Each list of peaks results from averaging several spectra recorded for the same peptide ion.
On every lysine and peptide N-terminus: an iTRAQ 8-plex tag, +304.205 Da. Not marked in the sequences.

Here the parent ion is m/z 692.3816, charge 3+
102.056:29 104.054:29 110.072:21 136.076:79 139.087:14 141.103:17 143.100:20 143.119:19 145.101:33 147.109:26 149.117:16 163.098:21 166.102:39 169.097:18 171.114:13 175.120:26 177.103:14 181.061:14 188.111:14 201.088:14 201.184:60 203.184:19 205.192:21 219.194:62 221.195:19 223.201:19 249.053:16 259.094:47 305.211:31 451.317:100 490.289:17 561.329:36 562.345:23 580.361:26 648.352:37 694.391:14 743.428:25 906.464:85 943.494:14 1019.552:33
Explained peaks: 451.32: y1 +K, 580.36: y2 +E, 743.43: y3 +Y, 943.49: y5 +AE, 490.29: b2 +GQ, 561.33: b3 +A, 906.46: b6 +MVD, 1019.55: b7 +L, 562.35: y2-H2O, 102.06: imm E, 104.05: imm M, 136.08: imm Y, 305.21: tag ion
Ranked matches:
  GQAMVDLLAEYEK (99%)
Molecular formula: C78[13C]14H151N21[15N]2O28S; Intensity explained: 45%; Backbone bonds with an ion: 8 of 12; Protein: Probable nitrate reductase molybdenum cofactor assembly chaperone NarW (narW, P19317); Order not shown by the fragments: G1-Q2, M4-D6, A9-E10

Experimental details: Source organism: Escherichia coli. How were the ions fragmented? By HCD.